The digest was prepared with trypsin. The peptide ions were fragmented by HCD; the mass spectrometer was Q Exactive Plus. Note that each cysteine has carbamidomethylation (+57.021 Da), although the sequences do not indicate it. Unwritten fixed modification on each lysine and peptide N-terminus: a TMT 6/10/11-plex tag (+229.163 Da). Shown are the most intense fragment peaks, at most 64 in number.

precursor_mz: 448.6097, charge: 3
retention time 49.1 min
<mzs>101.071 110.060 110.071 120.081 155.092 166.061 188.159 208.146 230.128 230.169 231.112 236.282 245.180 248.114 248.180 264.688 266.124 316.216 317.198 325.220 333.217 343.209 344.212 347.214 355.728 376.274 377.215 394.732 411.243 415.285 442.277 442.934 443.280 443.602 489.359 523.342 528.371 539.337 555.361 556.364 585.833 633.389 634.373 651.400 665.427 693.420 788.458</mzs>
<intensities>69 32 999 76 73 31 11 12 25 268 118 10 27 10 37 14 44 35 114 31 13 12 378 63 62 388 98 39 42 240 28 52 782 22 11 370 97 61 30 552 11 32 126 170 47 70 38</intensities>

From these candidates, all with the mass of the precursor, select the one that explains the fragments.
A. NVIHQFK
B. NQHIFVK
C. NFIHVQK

Result: A, NVIHQFK. Looking at matched b and y ions, we get 11 for A, 2 for B and 2 for C.

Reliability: 99%
Assigned peaks:
ion	m/z
y_1	376.27
y_2	523.34
y_3	651.40
y_4	788.46
y_4++	394.73
b_1	344.21
b_2	443.28
b_3	556.36
b_4	693.42
b_4++	347.21
b_5++	411.24
y_3-H2O	633.39
y_3-NH3	634.37
b_3-NH3	539.34
a_1	316.22
a_2	415.29
a_3	528.37
a_4	665.43
precursor-NH3+++	442.93
internal HQ	266.12
immonium Q	101.07
immonium H	110.07
immonium F	120.08
intact tag	230.17